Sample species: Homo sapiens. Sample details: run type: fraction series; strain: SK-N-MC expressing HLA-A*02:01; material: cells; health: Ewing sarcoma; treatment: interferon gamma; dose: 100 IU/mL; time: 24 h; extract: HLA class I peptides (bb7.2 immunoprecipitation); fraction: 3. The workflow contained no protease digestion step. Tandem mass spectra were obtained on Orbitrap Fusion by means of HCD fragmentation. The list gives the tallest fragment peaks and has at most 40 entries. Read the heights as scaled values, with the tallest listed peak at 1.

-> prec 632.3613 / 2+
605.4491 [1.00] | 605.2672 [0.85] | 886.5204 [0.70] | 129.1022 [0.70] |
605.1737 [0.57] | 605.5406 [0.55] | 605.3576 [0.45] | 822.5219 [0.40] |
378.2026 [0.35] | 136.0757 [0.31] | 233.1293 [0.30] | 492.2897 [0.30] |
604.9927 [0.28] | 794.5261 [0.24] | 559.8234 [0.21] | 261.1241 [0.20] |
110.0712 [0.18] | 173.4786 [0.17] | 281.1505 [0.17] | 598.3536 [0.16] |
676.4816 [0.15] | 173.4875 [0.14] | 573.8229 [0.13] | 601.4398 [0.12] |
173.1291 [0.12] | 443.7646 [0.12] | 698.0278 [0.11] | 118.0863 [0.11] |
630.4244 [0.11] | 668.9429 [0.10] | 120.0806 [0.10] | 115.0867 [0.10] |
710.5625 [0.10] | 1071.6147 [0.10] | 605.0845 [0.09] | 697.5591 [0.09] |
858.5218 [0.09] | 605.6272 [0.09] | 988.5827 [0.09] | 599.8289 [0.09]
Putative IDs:
  KM(+15.99)LRIVEPYV | highly likely, 90%
Calculated mass: 1262.7057 Da
Share of listed intensity explained: 28%
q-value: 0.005
Protein match: Ribosomal protein uL30-like (RPL7L1, Q6DKI1)
Location: 138-147
Protein's organism: Homo sapiens
Observed mass: 1262.708 Da
Order not shown by the fragments: K1-M2, L3-E7
Matched peaks:
mz,ion
118.0863,y1
281.1505,y2
378.2026,y3
988.5827,y8
886.5204,b7
443.7646,b7 2+
492.2897,b8 2+
573.8229,b9 2+
1071.6147,y9-CH4SO
822.5219,b7-CH4SO
858.5218,a7
136.0757,imm. Y